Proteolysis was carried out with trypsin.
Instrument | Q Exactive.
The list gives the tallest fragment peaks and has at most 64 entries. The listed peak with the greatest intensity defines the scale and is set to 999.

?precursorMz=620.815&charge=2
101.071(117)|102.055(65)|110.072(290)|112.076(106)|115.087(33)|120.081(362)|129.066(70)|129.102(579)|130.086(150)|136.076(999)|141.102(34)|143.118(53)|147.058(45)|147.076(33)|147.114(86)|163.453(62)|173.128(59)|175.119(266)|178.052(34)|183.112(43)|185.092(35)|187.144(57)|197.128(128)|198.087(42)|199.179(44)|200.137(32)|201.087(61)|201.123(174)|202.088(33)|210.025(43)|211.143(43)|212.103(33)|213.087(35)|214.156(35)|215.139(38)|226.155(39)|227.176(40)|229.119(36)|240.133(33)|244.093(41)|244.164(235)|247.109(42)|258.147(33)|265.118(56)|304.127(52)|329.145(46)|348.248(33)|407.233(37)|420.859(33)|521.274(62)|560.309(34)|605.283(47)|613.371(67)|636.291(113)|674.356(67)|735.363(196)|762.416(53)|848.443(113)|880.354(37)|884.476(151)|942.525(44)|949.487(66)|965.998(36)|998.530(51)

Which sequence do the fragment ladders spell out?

Neutral mass 1239.615 Da (precursor m/z 620.815, 2+).

y-ion ladder, read starting at the C-terminus, from H2O plus a proton (19.018):
y1 147.114: +128.096 = K
y2 244.164: +97.050 = P
y3 407.233: +163.069 = Y
y4 521.274: +114.041 = N
y5 636.291: +115.017 = D
y6 735.363: +99.072 = V
y7 848.443: +113.080 = L/I
y8 949.487: +101.044 = T
From the final y ion to the whole peptide (MH+): 291.14 = a mass that would fit Q + Y

Together the steps give [gap 291.14]TLVDNYPK, with each open stretch written as its mass. L = Leu or Ile.

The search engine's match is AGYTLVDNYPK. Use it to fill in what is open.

- AGY: calculated 291.122, observed 291.14
Total: 1239.614 Da calculated, 1239.615 Da from the precursor.

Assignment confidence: high, 99%
Fragment matches:
- 101.071: a2
- 129.066: b2
- 129.102: y1-H2O
- 130.086: y1-NH3
- 136.076: immonium Y
- 147.114: y1
- 226.155: y2-H2O
- 244.164: y2
- 329.145: internal VDN
- 407.233: y3
- 521.274: y4
- 636.291: y5
- 735.363: y6
- 848.443: y7
- 949.487: y8